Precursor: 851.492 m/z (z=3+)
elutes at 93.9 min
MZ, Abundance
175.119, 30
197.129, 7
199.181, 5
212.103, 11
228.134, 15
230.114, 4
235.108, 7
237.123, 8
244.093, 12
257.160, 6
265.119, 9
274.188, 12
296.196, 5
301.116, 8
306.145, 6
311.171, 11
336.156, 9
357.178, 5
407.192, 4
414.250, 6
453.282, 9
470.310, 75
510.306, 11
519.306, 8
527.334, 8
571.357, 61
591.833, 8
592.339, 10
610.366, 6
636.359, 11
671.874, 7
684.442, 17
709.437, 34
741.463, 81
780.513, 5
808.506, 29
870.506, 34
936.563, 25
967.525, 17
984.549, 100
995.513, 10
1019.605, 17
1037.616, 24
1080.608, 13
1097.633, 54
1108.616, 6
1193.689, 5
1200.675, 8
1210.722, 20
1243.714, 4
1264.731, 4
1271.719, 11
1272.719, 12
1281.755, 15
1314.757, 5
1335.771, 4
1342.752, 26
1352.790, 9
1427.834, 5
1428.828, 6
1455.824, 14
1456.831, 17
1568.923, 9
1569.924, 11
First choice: TGVRPVVVQTYAALLNEGITPVVR, 0.99
Molecular formula: C115H194N32O33
Monoisotopic mass: 2551.4486 Da
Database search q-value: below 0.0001
Residues the ladder does not order: T1-R4, P5-V6, P21-V22
Peak annotations:
175.119 → y(1)
274.188 → y(2)
470.310 → y(4)
571.357 → y(5)
684.442 → y(6)
741.463 → y(7)
870.506 → y(8)
984.549 → y(9)
1097.633 → y(10)
1210.722 → y(11)
1281.755 → y(12)
1352.790 → y(13)
414.250 → b(4)
610.366 → b(6)
709.437 → b(7)
808.506 → b(8)
936.563 → b(9)
1037.616 → b(10)
519.306 → b(10)(2+)
1200.675 → b(11)
1271.719 → b(12)
636.359 → b(12)(2+)
1342.752 → b(13)
671.874 → b(13)(2+)
1455.824 → b(14)
1568.923 → b(15)
257.160 → y(2)-NH3
453.282 → y(4)-NH3
967.525 → y(9)-NH3
1080.608 → y(10)-NH3
1193.689 → y(11)-NH3
1264.731 → y(12)-NH3
1335.771 → y(13)-NH3
1019.605 → b(10)-H2O
510.306 → b(10)-H2O(2+)
591.833 → b(11)-H2O(2+)
780.513 → a(8)
1243.714 → a(12)
1314.757 → a(13)
1427.834 → a(14)
197.129 → internal PV
212.103 → internal QT-H2O
228.134 → internal VQ
230.114 → internal QT
235.108 → internal YA
237.123 → internal TY-CO
244.093 → internal NE
265.119 → internal TY
296.196 → internal PVV
301.116 → internal NEG
306.145 → internal YAA
336.156 → internal TYA
357.178 → internal LNE
407.192 → internal TYAA
592.339 → b(11)-H2O(2+) 13C
1272.719 → b(12) 13C
1428.828 → a(14) 13C
1456.831 → b(14) 13C
1569.924 → b(15) 13C

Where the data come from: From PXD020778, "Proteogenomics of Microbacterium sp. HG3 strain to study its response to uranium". Species of origin: Microbacterium sp. Sample details: strain: HG3. The protease used was trypsin. Mass spectrometer: Q Exactive HF.